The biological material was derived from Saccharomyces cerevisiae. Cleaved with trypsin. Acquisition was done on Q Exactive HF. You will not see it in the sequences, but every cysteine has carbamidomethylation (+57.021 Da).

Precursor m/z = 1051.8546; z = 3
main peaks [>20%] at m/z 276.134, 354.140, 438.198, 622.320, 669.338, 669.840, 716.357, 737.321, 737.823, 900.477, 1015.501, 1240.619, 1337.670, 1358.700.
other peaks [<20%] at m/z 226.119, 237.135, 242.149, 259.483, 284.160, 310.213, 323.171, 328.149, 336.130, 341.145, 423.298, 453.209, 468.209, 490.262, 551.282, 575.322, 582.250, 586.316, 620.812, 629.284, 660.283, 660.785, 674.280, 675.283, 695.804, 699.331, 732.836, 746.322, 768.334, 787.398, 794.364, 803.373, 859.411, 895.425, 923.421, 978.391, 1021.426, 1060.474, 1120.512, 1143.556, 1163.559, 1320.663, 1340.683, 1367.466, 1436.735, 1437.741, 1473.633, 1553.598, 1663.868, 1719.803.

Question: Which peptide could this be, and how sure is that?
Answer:
  SEHVENAGVHSGDATLIVPPQDLAPETVDR (confidence 0.99)

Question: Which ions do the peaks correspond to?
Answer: y12 1337.670, y12++ 13C 669.840, y12++ 669.338, y8 900.477, b15-H2O++ 13C 737.823, y6 716.357, b3 354.140, b15-H2O++ 737.321, y11 1240.619, internal PPQDLA 622.320, y9 1015.501, internal PPQD 438.198, internal PQD 341.145, b4 453.209, y13 13C 1437.741, b15++ 746.322, internal PPQ 323.171, b3-H2O 336.130, y13 1436.735, y7 787.398, internal PQ 226.119, b9 923.421, b10 1060.474, y4 490.262, y11++ 620.812, b14++ 695.804, internal HV 237.135, b13++ 660.283, y6-NH3 699.331, internal IVP 310.213, b5 582.250, b17++ 859.411, internal PET 328.149, y10 1143.556, a9 895.425, b15-H2O 1473.633, internal PPQDL 551.282, internal LIVP 423.298

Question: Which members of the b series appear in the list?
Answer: b3, b4, b5, b9, b10, b13, b14, b15 and b17.

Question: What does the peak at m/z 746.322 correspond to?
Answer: The ion b15++ accounts for m/z 746.322: the first 15 residues (SEHVENAGVHSGDAT), charge 2+.

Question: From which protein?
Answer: Multifunctional protein URA2 (URA2, P07259), residues 1199 to 1228.